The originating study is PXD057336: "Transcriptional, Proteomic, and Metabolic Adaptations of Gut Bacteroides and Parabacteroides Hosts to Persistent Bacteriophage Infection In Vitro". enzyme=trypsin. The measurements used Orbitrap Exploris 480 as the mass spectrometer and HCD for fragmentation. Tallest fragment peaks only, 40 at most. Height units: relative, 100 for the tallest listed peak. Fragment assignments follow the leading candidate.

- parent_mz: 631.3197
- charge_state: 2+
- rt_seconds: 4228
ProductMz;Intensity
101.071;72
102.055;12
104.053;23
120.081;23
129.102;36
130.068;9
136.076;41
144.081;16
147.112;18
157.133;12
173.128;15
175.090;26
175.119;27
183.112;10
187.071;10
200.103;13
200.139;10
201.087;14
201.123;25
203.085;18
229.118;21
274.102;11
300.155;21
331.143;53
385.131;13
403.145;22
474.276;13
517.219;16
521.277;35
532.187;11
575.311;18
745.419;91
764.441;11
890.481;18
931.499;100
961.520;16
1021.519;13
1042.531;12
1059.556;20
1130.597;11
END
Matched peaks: y8 (931.499) | y7 (745.419) | immonium Q (101.071) | b3 (331.143) | y9-H2O(2+) (521.277) | y1 (175.119) | a2 (175.090) | immonium M (104.053) | GLE internal (300.155) | y9 (1059.556) | y5 (575.311) | b2 (203.085) | b4 (517.219) | AQ internal (200.103) | immonium E (102.055) | y9-NH3 (1042.531) | y10 (1130.597)
Best match: MAQWLGTGLER, probability 99%
Formula: C55H88N16O16S
Error: -2.9 ppm
Matched intensity: 59%
Bond coverage: 6 of 10
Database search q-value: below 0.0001
Order not fixed by the main ion series: L5-G6, T7-E10